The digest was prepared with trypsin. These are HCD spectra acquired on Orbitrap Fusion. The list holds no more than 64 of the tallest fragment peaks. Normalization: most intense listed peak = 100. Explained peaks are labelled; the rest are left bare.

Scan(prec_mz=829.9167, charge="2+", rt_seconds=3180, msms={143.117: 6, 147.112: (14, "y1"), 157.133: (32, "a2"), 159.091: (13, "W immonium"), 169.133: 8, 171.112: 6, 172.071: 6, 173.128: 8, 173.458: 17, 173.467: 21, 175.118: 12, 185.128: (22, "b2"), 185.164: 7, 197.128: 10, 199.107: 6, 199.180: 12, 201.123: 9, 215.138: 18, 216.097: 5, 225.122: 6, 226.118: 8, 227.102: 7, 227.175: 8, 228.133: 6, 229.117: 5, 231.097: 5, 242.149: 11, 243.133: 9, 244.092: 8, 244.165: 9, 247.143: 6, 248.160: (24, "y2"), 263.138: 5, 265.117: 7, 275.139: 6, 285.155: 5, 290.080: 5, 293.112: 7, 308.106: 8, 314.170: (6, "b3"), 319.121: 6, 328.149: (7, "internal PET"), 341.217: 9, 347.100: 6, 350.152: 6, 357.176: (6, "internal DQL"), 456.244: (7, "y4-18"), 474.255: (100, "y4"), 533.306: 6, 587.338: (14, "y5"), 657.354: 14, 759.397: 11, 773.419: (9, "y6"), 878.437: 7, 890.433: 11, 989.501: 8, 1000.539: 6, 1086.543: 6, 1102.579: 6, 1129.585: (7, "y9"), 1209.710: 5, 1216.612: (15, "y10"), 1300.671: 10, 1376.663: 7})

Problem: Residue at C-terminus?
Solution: The residue is lysine (K).

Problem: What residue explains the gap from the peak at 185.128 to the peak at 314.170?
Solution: It works out to 129.042, which fits glutamate (E) (residue mass 129.043).

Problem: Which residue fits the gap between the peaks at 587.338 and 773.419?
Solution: Peak-to-peak difference 186.081; matches tryptophan (W), residue mass 186.079.

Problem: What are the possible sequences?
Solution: ALEESDQLWIPETK
Probability: 99%
Not ruled out: none

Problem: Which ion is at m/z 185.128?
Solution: The signal at m/z 185.128 is annotated b2: the first 2 residues (AL), charge 1+.